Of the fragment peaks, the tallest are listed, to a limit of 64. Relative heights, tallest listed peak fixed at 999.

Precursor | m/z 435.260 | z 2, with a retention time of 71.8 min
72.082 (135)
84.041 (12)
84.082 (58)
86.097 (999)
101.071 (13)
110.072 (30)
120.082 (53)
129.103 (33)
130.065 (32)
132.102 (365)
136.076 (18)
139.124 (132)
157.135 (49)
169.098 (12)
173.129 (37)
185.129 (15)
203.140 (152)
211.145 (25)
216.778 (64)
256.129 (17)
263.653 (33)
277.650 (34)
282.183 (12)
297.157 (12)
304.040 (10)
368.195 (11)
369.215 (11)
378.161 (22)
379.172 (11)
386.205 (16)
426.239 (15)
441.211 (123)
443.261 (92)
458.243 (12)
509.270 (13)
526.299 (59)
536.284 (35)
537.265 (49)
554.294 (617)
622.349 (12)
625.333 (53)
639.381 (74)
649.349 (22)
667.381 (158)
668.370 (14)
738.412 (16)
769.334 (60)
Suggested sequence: LPASGQIAL
How sure: 0.99
Modifications: none | Molecular formula: C39H68N10O12 | Theoretical neutral mass: 868.5018 Da | Intensity explained: 72% | Bond coverage: 7 of 8 | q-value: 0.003 | From protein: Exosome complex component RRP41 (EXOSC4, Q9NPD3) | Residues: 190-198 | Taxon: Homo sapiens | Observed mass: 868.505 Da | Order not shown by the fragments: L1-P2
Peaks accounted for: 86.097: imm(L/I), 554.294: b6, 132.102: y1, 667.381: b7, 203.140: y2, 441.211: PASGQ internal, 639.381: a7, 526.299: a6, 537.265: b6-NH3, 536.284: b6-H2O, 211.145: b2, 256.129: PAS internal, 386.205: SGQI internal, 738.412: b8, 185.129: y2-H2O, 426.239: b5, 101.071: imm(Q), 169.098: PA internal, 282.183: b3, 369.215: b4

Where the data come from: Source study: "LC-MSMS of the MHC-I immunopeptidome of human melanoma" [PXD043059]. The sample was obtained from Homo sapiens. Sample conditions: extract: MHC class I immunoprecipitated peptides. A protease was not used on the sample before the peptides were measured. Instrument of acquisition: orbitrap.